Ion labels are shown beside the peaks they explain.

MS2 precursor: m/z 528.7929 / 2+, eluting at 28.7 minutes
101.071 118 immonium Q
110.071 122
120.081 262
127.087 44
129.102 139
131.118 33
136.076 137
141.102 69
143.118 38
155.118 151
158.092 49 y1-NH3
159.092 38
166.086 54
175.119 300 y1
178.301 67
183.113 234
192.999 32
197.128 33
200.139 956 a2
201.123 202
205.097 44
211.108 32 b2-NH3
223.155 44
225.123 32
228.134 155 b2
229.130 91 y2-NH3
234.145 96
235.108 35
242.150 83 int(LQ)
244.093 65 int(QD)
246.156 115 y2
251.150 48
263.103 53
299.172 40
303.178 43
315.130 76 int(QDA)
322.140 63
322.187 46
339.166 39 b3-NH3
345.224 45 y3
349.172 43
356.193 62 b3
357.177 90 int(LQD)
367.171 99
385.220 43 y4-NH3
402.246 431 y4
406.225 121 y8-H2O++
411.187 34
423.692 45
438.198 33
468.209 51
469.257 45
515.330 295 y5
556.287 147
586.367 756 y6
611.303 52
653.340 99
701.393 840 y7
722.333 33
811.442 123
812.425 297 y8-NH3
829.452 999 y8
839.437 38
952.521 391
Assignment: NLQDALGVAR
ID confidence: 0.99
Modified residues: none
Elemental formula: C44H77N15O15
Calculated mass: 1055.5724 Da
Mass error: -1.0 ppm
Intensity explained: 64%
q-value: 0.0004
Measured neutral mass: 1055.571 Da
Residues whose order the peaks leave open: N1-L2

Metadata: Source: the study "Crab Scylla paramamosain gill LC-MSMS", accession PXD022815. The material is from Scylla paramamosain. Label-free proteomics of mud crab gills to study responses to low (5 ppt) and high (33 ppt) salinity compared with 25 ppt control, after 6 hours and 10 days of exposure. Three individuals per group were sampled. Protease for the digest: trypsin. Spectra from Orbitrap Fusion Lumos, fragmentation method HCD.